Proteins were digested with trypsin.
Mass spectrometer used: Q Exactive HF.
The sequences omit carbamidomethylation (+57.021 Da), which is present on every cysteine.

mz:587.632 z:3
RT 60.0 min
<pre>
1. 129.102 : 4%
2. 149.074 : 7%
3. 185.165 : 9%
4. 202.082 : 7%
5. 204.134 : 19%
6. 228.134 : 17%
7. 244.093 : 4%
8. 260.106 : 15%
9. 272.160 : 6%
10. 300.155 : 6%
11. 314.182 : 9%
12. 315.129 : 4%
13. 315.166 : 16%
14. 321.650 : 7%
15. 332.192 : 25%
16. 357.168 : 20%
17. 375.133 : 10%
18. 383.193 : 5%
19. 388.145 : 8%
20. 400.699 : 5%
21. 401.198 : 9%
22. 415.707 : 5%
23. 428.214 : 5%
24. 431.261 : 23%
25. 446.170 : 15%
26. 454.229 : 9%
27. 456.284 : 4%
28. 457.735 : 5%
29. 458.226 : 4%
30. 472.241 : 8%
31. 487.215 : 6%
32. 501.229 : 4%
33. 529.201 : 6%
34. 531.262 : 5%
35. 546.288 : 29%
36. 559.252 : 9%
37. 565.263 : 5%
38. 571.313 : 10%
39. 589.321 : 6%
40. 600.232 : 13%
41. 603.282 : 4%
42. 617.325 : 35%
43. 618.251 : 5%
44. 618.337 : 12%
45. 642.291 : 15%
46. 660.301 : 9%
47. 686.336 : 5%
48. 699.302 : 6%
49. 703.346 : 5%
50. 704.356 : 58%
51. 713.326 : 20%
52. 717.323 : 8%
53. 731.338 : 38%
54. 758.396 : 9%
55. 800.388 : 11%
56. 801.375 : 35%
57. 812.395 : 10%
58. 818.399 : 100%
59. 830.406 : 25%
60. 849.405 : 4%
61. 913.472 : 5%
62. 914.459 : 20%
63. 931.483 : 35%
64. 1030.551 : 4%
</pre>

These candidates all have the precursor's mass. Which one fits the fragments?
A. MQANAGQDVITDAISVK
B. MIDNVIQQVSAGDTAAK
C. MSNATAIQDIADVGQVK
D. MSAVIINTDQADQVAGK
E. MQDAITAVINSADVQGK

E fits best. Number of matched b and y ions: 1 for A, 0 for B, 1 for C, 2 for D and 16 for E.

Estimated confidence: 0.99
Annotated peaks:
mz,ion
129.102,y1-18
202.082,NS internal
204.134,y2
228.134,IN internal
244.093,QD internal
260.106,b2
272.160,TAV internal
300.155,DAI internal
314.182,y3-18
315.129,QDA internal
315.166,y3-17
332.192,y3
375.133,b3
388.145,NSAD internal
400.699,y8-18(2+)
428.214,QDAI internal
431.261,y4
446.170,b4
457.735,y9-17(2+)
531.262,a5
546.288,y5
559.252,b5
617.325,y6
642.291,b6-18
660.301,b6
703.346,a7
704.356,y7
713.326,b7-18
731.338,b7
800.388,y8-18
801.375,y8-17
812.395,b8-18
818.399,y8
830.406,b8
913.472,y9-18
914.459,y9-17
931.483,y9
1030.551,y10